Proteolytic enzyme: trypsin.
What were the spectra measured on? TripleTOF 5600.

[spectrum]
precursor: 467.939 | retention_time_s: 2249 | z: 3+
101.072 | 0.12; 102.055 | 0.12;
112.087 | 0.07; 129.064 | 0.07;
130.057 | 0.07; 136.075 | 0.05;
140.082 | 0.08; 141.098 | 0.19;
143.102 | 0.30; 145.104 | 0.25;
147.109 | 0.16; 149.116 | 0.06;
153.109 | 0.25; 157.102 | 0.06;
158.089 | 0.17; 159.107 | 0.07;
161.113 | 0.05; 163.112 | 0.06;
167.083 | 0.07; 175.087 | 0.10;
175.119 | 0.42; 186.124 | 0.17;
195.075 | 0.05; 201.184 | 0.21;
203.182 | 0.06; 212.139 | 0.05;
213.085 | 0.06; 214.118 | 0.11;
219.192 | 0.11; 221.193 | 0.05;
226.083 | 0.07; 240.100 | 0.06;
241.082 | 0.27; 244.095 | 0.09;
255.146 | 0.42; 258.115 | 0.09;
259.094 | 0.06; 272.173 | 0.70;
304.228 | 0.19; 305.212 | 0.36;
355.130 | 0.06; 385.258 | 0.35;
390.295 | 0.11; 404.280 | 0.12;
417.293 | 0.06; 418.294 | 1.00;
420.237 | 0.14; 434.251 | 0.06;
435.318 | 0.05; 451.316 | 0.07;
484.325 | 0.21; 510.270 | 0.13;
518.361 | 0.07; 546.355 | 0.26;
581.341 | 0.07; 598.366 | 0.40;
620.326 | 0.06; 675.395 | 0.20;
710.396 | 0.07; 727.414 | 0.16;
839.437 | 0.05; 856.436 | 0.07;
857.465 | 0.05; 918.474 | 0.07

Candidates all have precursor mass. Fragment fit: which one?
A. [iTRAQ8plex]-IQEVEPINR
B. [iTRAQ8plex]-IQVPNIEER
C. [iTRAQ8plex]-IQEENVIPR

It is C, [iTRAQ8plex]-IQEENVIPR. Matches (b and y ions) = 6 for A, 4 for B and 11 for C.

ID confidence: firm, 99%
Annotation: 101.072: Imm-Q, 102.055: Imm-E, 112.087: Imm-R-NH3, 175.119: y1, 186.124: internal-NV-CO, 214.118: internal-NV, 226.083: internal-EN-H2O, 241.082: internal-EE-H2O, 244.095: internal-EN, 255.146: y2-NH3, 259.094: internal-EE, 272.173: y2, 305.212: tag ion, 385.258: y3, 390.295: a1, 418.294: b1, 484.325: y4, 518.361: a2, 546.355: b2, 581.341: y5-NH3, 598.366: y5, 675.395: b3, 710.396: y6-NH3, 727.414: y6, 839.437: y7-NH3, 856.436: y7, 918.474: b5